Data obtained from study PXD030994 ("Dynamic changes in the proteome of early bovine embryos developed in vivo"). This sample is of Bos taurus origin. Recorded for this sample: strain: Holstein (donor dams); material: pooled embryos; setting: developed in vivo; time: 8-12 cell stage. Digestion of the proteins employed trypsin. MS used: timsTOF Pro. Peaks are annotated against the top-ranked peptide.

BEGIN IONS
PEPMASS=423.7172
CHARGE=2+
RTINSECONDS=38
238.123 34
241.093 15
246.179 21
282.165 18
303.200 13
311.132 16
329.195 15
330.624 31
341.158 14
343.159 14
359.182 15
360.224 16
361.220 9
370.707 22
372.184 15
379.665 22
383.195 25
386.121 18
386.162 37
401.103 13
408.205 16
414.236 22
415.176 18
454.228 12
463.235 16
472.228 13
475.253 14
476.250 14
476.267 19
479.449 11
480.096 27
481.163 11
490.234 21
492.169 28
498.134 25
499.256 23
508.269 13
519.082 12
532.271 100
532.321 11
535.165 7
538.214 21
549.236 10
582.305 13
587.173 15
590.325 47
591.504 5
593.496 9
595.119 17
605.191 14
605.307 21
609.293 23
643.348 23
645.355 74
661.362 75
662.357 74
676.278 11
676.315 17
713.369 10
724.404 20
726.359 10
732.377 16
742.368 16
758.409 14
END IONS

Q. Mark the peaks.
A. y2 246.179; y3 303.200; y4 360.224; b4 372.184; y5 475.253; y6 532.271; y7 645.355; y8 732.377

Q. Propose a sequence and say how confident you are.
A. NSLGDGGVK (secure, 99%)

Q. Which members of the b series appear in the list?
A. b4.

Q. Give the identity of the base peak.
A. Ion: y6. m/z: 532.271. Corresponds to the last 6 residues (GDGGVK), charge 1+.

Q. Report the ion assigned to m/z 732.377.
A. m/z 732.377 is due to y8, that is, the last 8 residues (SLGDGGVK), charge 1+.